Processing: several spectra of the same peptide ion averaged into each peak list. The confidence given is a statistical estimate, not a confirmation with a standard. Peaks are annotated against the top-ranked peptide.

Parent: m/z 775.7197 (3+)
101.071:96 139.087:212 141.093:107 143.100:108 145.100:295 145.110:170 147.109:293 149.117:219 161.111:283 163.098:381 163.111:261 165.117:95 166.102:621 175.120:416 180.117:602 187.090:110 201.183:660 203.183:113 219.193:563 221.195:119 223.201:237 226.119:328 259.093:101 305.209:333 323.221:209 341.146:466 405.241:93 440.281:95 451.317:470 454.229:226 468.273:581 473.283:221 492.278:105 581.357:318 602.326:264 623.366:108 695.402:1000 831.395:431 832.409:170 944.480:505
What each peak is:
y1 +R	175.12
y4 +ALN	473.28
y5 +E	602.33
y7 +ND	831.40
y8 +I	944.48
b1 +(+304.21)-Y	468.27
b2 +L	581.36
b3 +N	695.40
a1	440.28
PQD internal	341.15
imm Q	101.07
tag ion	305.21
y7 iso1	832.41
Match: (+304.21)-YLNPQDC(+57.02)SVINDEALNR - confident
Modifications: an iTRAQ 8-plex tag on the N-terminus and carbamidomethylation on C7 | Bonds covered: 8 of 16 | Source protein: Putative glucose-6-phosphate 1-epimerase (yeaD, P39173)

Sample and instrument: The sample analysed here came from Escherichia coli. Peptide fragmentation: HCD.